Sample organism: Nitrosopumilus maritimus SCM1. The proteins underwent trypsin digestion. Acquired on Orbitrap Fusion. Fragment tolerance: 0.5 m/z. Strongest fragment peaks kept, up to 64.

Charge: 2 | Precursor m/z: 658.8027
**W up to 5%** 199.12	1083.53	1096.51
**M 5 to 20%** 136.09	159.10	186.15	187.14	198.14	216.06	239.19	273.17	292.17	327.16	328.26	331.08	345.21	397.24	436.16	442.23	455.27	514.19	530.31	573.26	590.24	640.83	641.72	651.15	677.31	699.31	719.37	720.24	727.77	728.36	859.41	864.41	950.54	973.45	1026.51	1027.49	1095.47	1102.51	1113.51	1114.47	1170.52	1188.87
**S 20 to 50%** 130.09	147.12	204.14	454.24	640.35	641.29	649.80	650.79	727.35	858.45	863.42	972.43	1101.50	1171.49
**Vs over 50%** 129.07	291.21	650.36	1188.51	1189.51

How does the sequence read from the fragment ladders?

The precursor's neutral mass is 1315.591 Da, given m/z 658.8027 and charge 2+.

From the C-terminus, the y series, with water plus one proton (19.018) as its origin:
y1 147.12: +128.10 = K/Q
y2 204.14: +57.02 = G
y3 291.21: +87.07 = S
y4 454.24: +163.03 = Y
y5 640.35: +186.11 = W
y6 727.35: +87.00 = S
y7 858.45: +131.10 = M
y8 972.43: +113.98 = N
y9 1101.50: +129.07 = E
y10 1188.51: +87.01 = S
From the last y ion to the whole peptide (MH+): 128.09 = K/Q

b series, read from the N-terminus, starting from a proton (1.007):
b2 216.06: +215.05 = a gap that may be K/Q + S, or N + T (this step gives no order)
b3 345.21: +129.15 = E
b5 590.24: +245.03 = a gap that may be M + N (this step gives no order)
b6 677.31: +87.07 = S
b7 863.42: +186.11 = W
b8 1026.51: +163.09 = Y
b9 1113.51: +87.00 = S
b10 1170.52: +57.01 = G
MH+ minus water minus the last b ion: 128.07 = K/Q

The spectrum matches KSENMSWYSGK, whose calculated mass is 1315.587 Da. The ladders do not distinguish K from Q.

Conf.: high
Assigned peaks:
- y1-H2O, 129.07
- imm Y, 136.09
- y1, 147.12
- imm W, 159.10
- y2-H2O, 186.15
- b2-H2O, 198.14
- y2, 204.14
- b2, 216.06
- y3-H2O, 273.17
- y3, 291.21
- b3-H2O, 327.16
- b3, 345.21
- y4-H2O, 436.16
- b4-NH3, 442.23
- y4, 454.24
- y4 isotope, 455.27
- b5-NH3, 573.26
- b5, 590.24
- y5, 640.35
- prec-H2O++, 649.80
- b6, 677.31
- y6, 727.35
- y7, 858.45
- y7 isotope, 859.41
- b7, 863.42
- b7 isotope, 864.41
- y8, 972.43
- y8 isotope, 973.45
- b8, 1026.51
- b8 isotope, 1027.49
- y9-H2O, 1083.53
- b9-H2O, 1095.47
- y9, 1101.50
- y9 isotope, 1102.51
- b9, 1113.51
- b9 isotope, 1114.47
- b10, 1170.52
- y10-NH3, 1171.49
- y10, 1188.51